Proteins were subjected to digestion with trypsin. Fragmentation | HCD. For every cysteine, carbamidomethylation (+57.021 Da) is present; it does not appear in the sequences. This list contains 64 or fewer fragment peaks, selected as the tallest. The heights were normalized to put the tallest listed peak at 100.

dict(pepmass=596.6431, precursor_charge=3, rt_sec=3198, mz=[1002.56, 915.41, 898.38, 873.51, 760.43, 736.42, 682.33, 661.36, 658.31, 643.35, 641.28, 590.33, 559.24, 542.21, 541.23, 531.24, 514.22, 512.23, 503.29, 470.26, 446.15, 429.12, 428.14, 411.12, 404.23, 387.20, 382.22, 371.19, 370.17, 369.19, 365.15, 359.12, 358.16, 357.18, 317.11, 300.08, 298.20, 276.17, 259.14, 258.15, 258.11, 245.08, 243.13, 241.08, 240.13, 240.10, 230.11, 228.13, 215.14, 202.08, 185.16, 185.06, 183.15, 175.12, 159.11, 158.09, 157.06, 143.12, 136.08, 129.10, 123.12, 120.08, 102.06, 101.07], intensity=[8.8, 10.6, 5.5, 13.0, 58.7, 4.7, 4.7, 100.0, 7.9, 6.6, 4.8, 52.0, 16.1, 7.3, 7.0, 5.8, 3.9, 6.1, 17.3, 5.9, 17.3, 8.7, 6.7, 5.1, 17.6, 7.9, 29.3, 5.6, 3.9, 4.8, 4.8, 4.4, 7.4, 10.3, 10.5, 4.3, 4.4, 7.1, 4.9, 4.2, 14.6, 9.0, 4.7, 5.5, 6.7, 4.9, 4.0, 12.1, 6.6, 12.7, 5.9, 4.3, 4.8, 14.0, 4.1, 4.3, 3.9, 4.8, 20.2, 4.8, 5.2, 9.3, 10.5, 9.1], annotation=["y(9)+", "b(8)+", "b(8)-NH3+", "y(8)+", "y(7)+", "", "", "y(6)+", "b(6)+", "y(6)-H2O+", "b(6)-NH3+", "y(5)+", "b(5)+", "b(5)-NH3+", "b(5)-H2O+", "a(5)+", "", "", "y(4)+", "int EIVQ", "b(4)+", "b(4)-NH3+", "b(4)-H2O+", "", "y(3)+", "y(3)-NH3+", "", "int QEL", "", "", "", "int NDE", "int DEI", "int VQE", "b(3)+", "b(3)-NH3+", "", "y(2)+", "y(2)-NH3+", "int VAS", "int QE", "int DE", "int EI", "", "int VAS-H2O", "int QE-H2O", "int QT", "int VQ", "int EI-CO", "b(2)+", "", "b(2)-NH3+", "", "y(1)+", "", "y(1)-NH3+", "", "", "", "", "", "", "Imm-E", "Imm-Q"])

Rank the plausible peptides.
{"SNDEIVQELVASVQTR": "near certain"}

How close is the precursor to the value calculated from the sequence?
m/z (calc) = 596.6426; error = +0.8 ppm.

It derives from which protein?
Dynein axonemal heavy chain 6 (DNAH6, Q9C0G6), residues 3853 to 3868.